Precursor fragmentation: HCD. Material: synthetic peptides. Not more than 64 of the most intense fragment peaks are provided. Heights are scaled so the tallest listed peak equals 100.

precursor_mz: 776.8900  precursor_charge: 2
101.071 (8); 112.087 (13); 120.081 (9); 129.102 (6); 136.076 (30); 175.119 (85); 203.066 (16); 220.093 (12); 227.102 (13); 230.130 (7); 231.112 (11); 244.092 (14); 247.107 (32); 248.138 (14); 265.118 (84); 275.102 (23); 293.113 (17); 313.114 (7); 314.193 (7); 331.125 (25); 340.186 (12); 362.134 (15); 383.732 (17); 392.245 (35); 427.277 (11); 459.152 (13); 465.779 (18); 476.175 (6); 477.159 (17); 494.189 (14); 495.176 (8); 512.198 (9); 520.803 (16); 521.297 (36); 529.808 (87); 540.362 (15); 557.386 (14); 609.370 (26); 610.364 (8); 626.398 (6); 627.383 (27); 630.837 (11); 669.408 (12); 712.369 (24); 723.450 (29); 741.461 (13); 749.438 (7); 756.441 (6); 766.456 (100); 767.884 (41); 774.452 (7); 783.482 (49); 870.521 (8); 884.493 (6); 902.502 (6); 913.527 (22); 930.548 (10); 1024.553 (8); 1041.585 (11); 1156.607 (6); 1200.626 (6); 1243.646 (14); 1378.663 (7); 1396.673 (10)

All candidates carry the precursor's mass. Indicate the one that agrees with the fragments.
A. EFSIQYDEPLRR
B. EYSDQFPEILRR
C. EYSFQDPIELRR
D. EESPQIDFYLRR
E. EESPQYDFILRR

B = EYSDQFPEILRR. The b and y ions that match come to 3 for A, 12 for B, 7 for C, 3 for D and 4 for E.

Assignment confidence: 99%
Fragment annotation: y6-NH3 (766.46), y8^2+ (529.81), y1 (175.12), a2 (265.12), y6 (783.48), parent-H2O^2+ (767.88), y8-NH3^2+ (521.30), y6^2+ (392.25), Imm-Y (136.08), int(PEILR) (609.37), int(SDQ) (331.13), y11^2+ (712.37), b2-H2O (275.10), y7-NH3 (913.53), y7^2+ (465.78), y6-NH3^2+ (383.73), b4-H2O (477.16), b2 (293.11), y8-H2O^2+ (520.80), int(SD) (203.07), b3-H2O (362.13), y4-NH3 (540.36), int(YSDQ) (494.19), y10-NH3 (1243.65), int(DQ) (244.09), y4 (557.39), int(PE) (227.10), Imm-R-NH3 (112.09), int(PEI) (340.19), y5-NH3 (669.41), y3-NH3 (427.28), y10^2+ (630.84), y8-NH3 (1041.59), y7 (930.55), Imm-F (120.08), b4 (495.18), Imm-Q (101.07), y2-NH3 (314.19), int(SDQ-H2O) (313.11), b11 (1378.66), y9-NH3 (1156.61)